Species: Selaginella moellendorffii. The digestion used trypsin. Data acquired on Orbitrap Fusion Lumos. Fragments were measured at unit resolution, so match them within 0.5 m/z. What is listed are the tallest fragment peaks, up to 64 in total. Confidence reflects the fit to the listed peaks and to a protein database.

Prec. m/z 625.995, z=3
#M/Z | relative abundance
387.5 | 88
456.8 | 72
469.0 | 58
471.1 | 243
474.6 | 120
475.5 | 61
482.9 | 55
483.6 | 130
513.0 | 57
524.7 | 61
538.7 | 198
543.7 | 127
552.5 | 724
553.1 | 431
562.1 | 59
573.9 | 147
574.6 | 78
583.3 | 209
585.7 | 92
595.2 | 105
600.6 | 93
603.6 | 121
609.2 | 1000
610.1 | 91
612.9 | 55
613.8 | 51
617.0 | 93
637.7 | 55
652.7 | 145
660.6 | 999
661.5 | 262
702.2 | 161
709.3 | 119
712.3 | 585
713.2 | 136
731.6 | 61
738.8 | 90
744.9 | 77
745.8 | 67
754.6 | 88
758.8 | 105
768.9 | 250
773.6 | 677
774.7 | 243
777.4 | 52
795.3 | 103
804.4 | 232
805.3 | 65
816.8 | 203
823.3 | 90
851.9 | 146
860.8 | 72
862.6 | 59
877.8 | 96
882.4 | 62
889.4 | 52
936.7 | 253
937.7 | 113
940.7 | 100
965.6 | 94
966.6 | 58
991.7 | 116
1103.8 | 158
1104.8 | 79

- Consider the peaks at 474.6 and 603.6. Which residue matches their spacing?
  Gap of 129.0 observed, consistent with residue mass 129.0 for glutamate (E).

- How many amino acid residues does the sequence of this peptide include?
  The peptide has 14 residues.

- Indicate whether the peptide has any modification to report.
  No modification to report.

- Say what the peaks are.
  {"474.6": "y3+", "603.6": "y4+", "660.6": "y5+", "773.6": "y6+", "387.5": "y6++", "936.7": "y7+", "469.0": "y7++", "562.1": "y8++", "738.8": "y11++", "816.8": "y12++", "882.4": "y13++", "754.6": "b6+", "940.7": "b7+", "471.1": "b7++", "1103.8": "b8+", "552.5": "b8++", "609.2": "b9++", "637.7": "b10++", "702.2": "b11++", "795.3": "b12++", "851.9": "b13++", "661.5": "y5+ iso1", "774.7": "y6+ iso1", "937.7": "y7+ iso1"}

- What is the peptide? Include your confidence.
  IMRPQQWYIGEWLR, almost certain, 99%

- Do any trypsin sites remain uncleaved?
  There are none.